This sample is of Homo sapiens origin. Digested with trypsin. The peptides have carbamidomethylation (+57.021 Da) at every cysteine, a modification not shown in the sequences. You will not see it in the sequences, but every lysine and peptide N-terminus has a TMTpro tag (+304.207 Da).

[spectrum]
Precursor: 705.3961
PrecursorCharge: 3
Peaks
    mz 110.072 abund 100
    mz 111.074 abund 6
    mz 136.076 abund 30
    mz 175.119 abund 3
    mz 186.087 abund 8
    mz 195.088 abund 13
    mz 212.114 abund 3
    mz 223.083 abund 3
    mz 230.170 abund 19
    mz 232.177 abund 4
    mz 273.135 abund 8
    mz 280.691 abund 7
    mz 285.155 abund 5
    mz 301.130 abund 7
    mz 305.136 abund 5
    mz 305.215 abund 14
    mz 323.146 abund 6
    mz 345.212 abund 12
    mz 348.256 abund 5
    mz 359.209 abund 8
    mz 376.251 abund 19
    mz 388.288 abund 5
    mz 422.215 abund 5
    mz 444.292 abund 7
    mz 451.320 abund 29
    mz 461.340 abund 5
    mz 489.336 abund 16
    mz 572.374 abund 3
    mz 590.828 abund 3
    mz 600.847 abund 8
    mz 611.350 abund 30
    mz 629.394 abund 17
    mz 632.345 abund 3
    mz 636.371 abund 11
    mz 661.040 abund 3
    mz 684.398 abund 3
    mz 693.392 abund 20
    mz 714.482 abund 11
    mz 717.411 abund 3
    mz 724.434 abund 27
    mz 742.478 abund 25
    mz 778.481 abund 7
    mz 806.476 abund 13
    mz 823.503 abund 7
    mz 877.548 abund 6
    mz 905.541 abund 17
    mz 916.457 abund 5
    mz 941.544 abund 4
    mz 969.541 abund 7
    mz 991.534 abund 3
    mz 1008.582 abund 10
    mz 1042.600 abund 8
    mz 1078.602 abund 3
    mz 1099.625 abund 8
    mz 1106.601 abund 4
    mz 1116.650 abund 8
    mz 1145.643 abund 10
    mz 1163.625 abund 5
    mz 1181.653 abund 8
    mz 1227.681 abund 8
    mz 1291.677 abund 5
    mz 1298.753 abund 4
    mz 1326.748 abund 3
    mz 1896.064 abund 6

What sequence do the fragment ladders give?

The uncharged mass of the precursor at m/z 705.3961 (3+) is 2113.166 Da.

y series read C-terminus first; origin at water plus a proton (19.018):
y1 451.320: +432.302 = K(+304.21)
y2 611.350: +160.030 = C(+57.02)
y3 724.434: +113.084 = L/I
y4 823.503: +99.069 = V
y6 1008.582: +185.079 = possibly A + N, or G + Q (order not shown)
y7 1145.643: +137.061 = H
Between the last y ion and the whole peptide (MH+): 968.53 = an unassigned stretch

Here is the b series, read from the N-terminus and starting from a proton (1.007):
b1 376.251: +375.244 = A with the terminal +304.21
b2 489.336: +113.085 = L/I
b3 636.371: +147.035 = M(+15.99)
b4 693.392: +57.021 = G
b5 806.476: +113.084 = L/I
b6 969.541: +163.065 = Y
b7 1106.601: +137.060 = H
b8 1163.625: +57.024 = G
b9 1291.677: +128.052 = Q

ALM(ox)GLYHGQVLCK matches; calculated mass 2113.167 Da. The steps do not tell L from I, so the letters chosen there are not shown by the ladders.

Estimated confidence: 99%
Peak labels: {"y1": 451.320, "y2": 611.350, "y3": 724.434, "y4": 823.503, "y6": 1008.582, "y7": 1145.643, "b1": 376.251, "b2": 489.336, "b3": 636.371, "b4": 693.392, "b5": 806.476, "b6": 969.541, "b7": 1106.601, "b8": 1163.625, "b9": 1291.677, "b3-64": 572.374, "b4-64": 629.394, "b5-64": 742.478, "b6-64": 905.541, "b7-64": 1042.600, "b8-64": 1099.625, "b9-64": 1227.681, "b10-64": 1326.748, "a1": 348.256, "a2": 461.340, "a5": 778.481, "a6": 941.544, "a7": 1078.602, "internal GQ": 186.087, "internal HG": 195.088, "internal YH-28": 273.135, "internal GQV": 285.155, "internal YH": 301.130, "internal HGQ": 323.146, "internal HGQV": 422.215, "imm(H)": 110.072, "imm(Y)": 136.076, "whole tag": 305.215, "imm(H)+i": 111.074}